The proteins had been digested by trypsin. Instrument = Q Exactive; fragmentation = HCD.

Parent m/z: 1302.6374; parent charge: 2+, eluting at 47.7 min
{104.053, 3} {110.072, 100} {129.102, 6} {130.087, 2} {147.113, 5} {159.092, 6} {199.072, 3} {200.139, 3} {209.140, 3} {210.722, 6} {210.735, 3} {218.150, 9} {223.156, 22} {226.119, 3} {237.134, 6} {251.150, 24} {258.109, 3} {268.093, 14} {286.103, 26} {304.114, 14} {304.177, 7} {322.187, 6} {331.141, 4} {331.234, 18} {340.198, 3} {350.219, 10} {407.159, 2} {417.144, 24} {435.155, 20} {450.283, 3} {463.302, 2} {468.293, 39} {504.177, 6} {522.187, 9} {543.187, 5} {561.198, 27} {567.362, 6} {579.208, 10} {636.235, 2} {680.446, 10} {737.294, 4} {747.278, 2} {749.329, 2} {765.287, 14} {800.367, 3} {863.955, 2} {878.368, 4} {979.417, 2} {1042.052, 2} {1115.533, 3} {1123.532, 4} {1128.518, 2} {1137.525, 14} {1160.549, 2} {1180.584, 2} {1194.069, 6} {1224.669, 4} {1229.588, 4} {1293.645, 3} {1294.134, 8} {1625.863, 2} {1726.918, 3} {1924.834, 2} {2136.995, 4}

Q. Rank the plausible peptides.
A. [Acetyl]-SSSMSGWLTSSNISGREDLVHIAK
Chance of being right: 0.99

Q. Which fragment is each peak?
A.
immonium M 104.05
immonium H 110.07
y(1)-H2O+ 129.10
y(1)-NH3+ 130.09
y(1)+ 147.11
immonium W 159.09
b(2)-H2O+ 199.07
y(2)-H2O+ 200.14
internal-VH-CO 209.14
y(2)+ 218.15
internal-HI-CO 223.16
internal-VH 237.13
internal-HI 251.15
b(3)-H2O+ 286.10
b(3)+ 304.11
internal-HIA 322.19
internal-SGW 331.14
y(3)+ 331.23
internal-LVH 350.22
a(4)+ 407.16
b(4)-H2O+ 417.14
b(4)+ 435.16
y(4)-H2O+ 450.28
internal-LVHI 463.30
y(4)+ 468.29
b(5)-H2O+ 504.18
b(5)+ 522.19
b(6)-H2O+ 561.20
y(5)+ 567.36
b(6)+ 579.21
y(6)+ 680.45
a(7)+ 737.29
b(7)-H2O+ 747.28
b(7)+ 765.29
y(16)++ 863.96
b(8)+ 878.37
b(9)+ 979.42
y(19)++ 1042.05
b(21)-H2O++ 1128.52
b(21)++ 1137.53
b(22)++ 1194.07
y(11)+ 1224.67
b(23)++ 1229.59
p-H2O++ 1293.65
p-NH3++ 1294.13
y(15)+ 1625.86
y(16)+ 1726.92
b(18)+ 1924.83
b(20)+ 2137.00